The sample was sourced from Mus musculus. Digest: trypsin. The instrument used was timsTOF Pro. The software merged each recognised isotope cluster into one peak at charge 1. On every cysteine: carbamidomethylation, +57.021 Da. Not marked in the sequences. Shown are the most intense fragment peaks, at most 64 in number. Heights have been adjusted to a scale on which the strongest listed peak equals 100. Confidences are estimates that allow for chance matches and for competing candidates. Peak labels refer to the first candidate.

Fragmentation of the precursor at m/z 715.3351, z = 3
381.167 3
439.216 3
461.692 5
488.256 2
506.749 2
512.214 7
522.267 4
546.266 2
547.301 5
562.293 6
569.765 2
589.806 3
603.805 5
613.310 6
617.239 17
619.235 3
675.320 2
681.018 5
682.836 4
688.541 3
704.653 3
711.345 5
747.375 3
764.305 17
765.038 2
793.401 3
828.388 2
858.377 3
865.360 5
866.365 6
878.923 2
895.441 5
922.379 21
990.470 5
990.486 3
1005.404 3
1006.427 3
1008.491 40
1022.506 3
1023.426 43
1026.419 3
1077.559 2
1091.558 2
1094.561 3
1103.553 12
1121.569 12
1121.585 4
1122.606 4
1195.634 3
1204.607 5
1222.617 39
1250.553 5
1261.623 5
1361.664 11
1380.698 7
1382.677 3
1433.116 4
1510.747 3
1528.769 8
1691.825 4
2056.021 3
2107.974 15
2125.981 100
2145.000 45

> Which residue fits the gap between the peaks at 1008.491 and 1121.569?
Subtraction gives 113.078, which matches the residue mass of leucine or isoleucine (L/I) (113.084).

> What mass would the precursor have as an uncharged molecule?
With 1.00728 as the proton mass, (m/z − 1.00728) × 3 = 2142.983 Da.

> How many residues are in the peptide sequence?
18 residues in total.

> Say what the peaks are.
1023.426 -> y8, 1008.491 -> b9, 1222.617 -> b11, 922.379 -> y7, 617.239 -> y4, 764.305 -> y5, 1103.553 -> b10-H2O, 1121.569 -> b10, 1380.698 -> b13, 512.214 -> y8²⁺, 865.360 -> y6, 1261.623 -> b12-H2O, 1204.607 -> b11-H2O, 1250.553 -> y10, 461.692 -> y7²⁺, 1005.404 -> y8-H2O, 1510.747 -> b14-NH3, 381.167 -> b3, 793.401 -> b7, 990.486 -> b9-H2O, 858.377 -> y7-CH4SO

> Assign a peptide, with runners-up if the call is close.
GWHAVIETNLTGTFYM[Oxidation]CK
Probability correct: 0.99
Competing matches: none in contention

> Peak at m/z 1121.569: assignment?
m/z 1121.569 is labelled b10, which refers to the first 10 residues (GWHAVIETNL), charge 1+.

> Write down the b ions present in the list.
b3, b7, b9, b10, b11 and b13.

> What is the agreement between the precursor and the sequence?
Expected m/z 715.3362; deviation -1.5 ppm.